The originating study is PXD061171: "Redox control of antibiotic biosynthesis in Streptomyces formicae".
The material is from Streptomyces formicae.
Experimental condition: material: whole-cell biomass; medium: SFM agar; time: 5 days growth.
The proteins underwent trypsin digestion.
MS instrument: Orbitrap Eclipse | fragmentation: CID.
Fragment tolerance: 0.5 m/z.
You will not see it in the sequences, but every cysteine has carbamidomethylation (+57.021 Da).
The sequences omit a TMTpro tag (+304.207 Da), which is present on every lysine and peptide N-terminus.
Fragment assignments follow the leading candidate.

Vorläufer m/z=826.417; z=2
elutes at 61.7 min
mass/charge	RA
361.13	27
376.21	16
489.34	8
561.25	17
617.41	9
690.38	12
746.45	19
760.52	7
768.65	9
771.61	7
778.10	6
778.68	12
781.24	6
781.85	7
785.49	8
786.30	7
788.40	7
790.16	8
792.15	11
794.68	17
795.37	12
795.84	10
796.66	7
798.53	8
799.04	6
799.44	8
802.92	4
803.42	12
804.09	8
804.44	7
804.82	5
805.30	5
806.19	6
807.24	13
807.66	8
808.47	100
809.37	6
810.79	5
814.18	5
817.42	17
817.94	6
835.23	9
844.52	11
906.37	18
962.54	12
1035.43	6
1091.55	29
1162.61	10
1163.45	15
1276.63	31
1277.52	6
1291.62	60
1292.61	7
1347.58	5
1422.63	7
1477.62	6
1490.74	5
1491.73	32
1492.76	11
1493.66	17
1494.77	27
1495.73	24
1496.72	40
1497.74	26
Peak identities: 361.13 y2, 376.21 b1, 489.34 b2, 561.25 y4, 617.41 b3, 690.38 y5, 746.45 b4, 817.42 p-H2O^2+, 906.37 y7, 962.54 b6, 1035.43 y8, 1091.55 b7, 1162.61 b8, 1163.45 y9, 1276.63 y10, 1277.52 y10 isotope, 1291.62 b9, 1292.61 b9 isotope, 1477.62 b10
Plausible peptides: {"ALQESEEAEWR": 0.99}
Chemical formula: C65[13C]7H111N17[15N]2O25 | Matched intensity: 37% | Cleavages seen: 9 of 10 | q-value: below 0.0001 | Taxon: Streptomyces formicae | Measured neutral mass: 1650.819 Da | Stretches of unproven order: S5-E6